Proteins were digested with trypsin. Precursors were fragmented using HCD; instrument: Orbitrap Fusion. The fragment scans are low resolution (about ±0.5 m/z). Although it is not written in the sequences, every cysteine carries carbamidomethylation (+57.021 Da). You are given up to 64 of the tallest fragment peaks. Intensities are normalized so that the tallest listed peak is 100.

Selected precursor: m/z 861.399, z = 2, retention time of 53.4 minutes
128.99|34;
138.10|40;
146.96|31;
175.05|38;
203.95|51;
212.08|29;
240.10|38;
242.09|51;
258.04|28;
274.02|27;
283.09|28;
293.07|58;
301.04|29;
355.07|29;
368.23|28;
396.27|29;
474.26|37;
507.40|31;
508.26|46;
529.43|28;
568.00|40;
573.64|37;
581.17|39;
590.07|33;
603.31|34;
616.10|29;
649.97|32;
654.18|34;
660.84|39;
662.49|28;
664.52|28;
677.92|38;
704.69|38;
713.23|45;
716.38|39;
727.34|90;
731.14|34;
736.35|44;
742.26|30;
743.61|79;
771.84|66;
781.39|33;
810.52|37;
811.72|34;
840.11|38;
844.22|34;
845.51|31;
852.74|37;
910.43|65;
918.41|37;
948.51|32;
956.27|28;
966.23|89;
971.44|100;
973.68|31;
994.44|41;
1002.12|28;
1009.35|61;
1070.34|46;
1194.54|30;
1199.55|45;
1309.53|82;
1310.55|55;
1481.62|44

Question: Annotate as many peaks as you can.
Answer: 175.05 (y_1), 240.10 (b_2-H2O), 258.04 (b_2), 396.27 (b_4-H2O), 508.26 (y_4), 713.23 (b_7), 781.39 (y_7), 852.74 (precursor-H2O^2+), 910.43 (y_8), 1009.35 (y_9), 1194.54 (y_11)

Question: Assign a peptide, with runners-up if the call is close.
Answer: EQGVNGQVEMAAAFDR
Chance of being right: 0.99

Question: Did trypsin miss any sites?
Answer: Missed cleavages: none.

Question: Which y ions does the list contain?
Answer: y1, y4, y7, y8, y9 and y11.

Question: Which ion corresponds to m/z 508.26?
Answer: It is y_4 at m/z 508.26: the last 4 residues (AFDR), charge 1+.

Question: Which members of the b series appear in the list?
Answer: b2 and b7.